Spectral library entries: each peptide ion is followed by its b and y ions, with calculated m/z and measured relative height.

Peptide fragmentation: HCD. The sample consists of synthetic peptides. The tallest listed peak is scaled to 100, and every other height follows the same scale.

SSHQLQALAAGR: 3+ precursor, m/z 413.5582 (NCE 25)
175.12 4 y1
187.61 3 y4(2+)
232.14 7 y2
244.15 5 y5(2+)
277.14 3 b5(2+)
303.18 31 y3
312.13 2 b3
341.17 9 b6(2+)
374.21 100 y4
376.69 11 b7(2+)
433.23 2 b8(2+)
440.19 10 b4
487.30 31 y5
553.27 11 b5
558.34 36 y6
681.33 11 b6
686.39 1 y7
752.37 32 b7
865.45 2 b8

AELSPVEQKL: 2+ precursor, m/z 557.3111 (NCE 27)
201.09 71 b2
260.20 13 y2
314.17 23 b3
357.21 35 y6(2+)
388.26 7 y3
400.73 6 y7(2+)
401.20 23 b4
457.27 10 y8(2+)
491.76 1 b9(2+)
517.30 10 y4
597.32 3 b6
616.37 4 y5
713.42 100 y6
800.45 64 y7
913.54 52 y8

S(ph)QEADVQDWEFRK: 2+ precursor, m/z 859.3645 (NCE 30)
147.11 8 y1
296.06 16 b2
303.21 16 y2
425.11 27 b3
450.28 35 y3
554.28 16 y8(2+)
579.32 30 y4
611.17 10 b5
611.80 13 y9(2+)
647.31 51 y10(2+)
710.24 5 b6
711.84 66 y11(2+)
765.40 94 y5
775.87 36 y12(2+)
880.43 62 y6
1008.49 100 y7
1107.56 73 y8
1222.59 73 y9
1293.62 87 y10
1422.66 21 y11

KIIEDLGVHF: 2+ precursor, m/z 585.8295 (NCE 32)
166.09 13 y1
242.19 13 b2
303.15 100 y2
355.27 9 b3
402.21 7 y3
459.24 15 y4
484.31 2 b4
503.29 14 b9(2+)
572.32 25 y5
599.34 11 b5
687.35 18 y6
712.42 4 b6
769.45 11 b7
816.39 33 y7
868.51 38 b8
929.47 88 y8
1042.56 31 y9

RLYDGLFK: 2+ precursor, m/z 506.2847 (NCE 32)
147.11 52 y1
270.19 2 b2
294.18 46 y2
303.16 2 b5(2+)
407.27 1 y3
433.26 3 b3
464.29 19 y4
548.28 51 b4
579.31 1 y5
605.30 52 b5
718.39 100 b6
742.38 3 y6
855.46 3 y7
865.46 42 b7

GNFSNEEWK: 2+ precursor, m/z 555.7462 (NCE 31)
147.11 33 y1
172.07 59 b2
319.14 11 b3
333.19 51 y2
462.23 11 y3
470.21 9 y7(2+)
591.28 20 y4
705.32 50 y5
792.35 100 y6
939.42 59 y7

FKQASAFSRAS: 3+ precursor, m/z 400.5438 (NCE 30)
106.05 3 y1
177.09 2 y2
276.17 6 b2
281.65 4 b5(2+)
284.15 11 y5(2+)
317.17 1 b6(2+)
333.19 9 y3
404.23 5 b3
420.22 100 y4
475.27 4 b4
526.78 3 y10(2+)
562.30 6 b5
567.29 72 y5
633.34 6 b6
638.33 26 y6
725.36 4 y7
796.39 3 y8
924.45 1 y9

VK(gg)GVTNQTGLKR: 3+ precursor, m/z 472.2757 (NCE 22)
175.12 3 y1
237.16 1 y4(2+)
287.69 4 y5(2+)
303.21 1 y2
342.21 13 b2
351.72 3 y6(2+)
357.20 3 b6(2+)
399.24 2 b3
408.74 3 y7(2+)
416.30 1 y3
421.23 6 b7(2+)
459.26 9 y8(2+)
471.75 6 b8(2+)
473.32 18 y4
498.30 4 b4
508.80 3 y9(2+)
537.31 100 y10(2+)
574.37 19 y5
599.35 4 b5
658.38 21 y11(2+)
702.43 3 y6
713.39 5 b6
841.45 3 b7
917.52 1 y8

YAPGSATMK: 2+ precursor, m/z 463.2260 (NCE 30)
147.11 7 y1
235.11 12 b2
278.15 2 y2
346.18 100 y7(2+)
379.20 3 y3
381.69 1 y8(2+)
450.24 2 y4
476.21 3 b5
537.27 6 y5
594.29 26 y6
691.34 48 y7
762.38 3 y8